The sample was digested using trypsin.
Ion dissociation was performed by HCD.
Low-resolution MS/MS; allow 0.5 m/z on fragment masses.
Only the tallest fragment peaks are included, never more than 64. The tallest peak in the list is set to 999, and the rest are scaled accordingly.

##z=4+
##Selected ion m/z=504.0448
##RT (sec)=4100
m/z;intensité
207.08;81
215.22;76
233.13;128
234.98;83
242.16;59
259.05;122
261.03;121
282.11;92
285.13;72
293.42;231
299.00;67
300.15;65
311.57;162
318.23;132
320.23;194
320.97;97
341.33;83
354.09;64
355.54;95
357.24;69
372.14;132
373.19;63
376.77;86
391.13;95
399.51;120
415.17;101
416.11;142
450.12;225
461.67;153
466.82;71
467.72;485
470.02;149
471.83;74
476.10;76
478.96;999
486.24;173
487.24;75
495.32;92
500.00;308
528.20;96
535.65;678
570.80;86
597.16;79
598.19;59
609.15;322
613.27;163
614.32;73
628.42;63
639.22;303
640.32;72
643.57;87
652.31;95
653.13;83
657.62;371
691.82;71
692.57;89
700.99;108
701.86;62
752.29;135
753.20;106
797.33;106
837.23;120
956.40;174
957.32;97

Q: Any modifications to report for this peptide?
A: None.

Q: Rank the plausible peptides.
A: IKEELPSFLGFLHTLLR
Confidence: 99%
Not ruled out: none found

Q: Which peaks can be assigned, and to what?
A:
y8++: 478.96
y9++: 535.65
y12+++: 467.72
y10++: 609.15
y5: 639.22
y7++: 450.12
y5++: 320.23
y8: 956.40
b5: 613.27
y6: 752.29
y12++: 700.99
b7: 797.33
y8 iso1: 957.32
b6++: 355.54
y11++: 652.31
y6++: 376.77
b5 iso1: 614.32
y5 iso1: 640.32
y12-H2O++: 691.82
b3-NH3: 354.09
b2: 242.16

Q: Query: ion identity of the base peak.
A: What appears at m/z 478.96 is y8++, namely the last 8 residues (GFLHTLLR), charge 2+.